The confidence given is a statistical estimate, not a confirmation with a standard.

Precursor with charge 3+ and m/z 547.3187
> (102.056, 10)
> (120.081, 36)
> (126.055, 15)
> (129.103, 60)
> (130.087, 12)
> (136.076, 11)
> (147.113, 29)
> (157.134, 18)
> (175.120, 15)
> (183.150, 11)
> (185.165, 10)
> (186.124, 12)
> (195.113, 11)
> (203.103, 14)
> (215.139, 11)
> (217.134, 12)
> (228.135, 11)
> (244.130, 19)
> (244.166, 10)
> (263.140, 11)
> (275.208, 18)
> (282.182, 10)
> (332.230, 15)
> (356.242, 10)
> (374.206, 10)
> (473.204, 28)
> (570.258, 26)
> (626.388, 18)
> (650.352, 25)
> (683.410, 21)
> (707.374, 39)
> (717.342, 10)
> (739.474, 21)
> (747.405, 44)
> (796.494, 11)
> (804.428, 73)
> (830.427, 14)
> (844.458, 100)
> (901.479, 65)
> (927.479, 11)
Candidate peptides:
1. LK[Carbamidomethyl]VLDGIPPPYDKK | 40%
2. [Carbamidomethyl]-LKVLDGIPPPYDKK | 25%
These differ only in where the modification sits.
Labelled peaks for the first candidate: y(7) 844.46, y(1)-H2O 129.10, y(6) 747.41, y(1) 147.11, int PPYD 473.20, int PPPYD 570.26, y(5) 650.35, b(6) 683.41, b(5) 626.39, y(2) 275.21, y(1)-NH3 130.09, b(7) 796.49, Y immonium 136.08, b(2)-NH3 282.18, y(6)++ 374.21

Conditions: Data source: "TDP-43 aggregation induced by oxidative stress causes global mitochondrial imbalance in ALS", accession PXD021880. The sample was prepared from Mus musculus. For digestion, trypsin was used. Mass spectrometer: Q Exactive HF. Processing: isotope clusters collapsed and converted to charge 1; other peaks left as measured.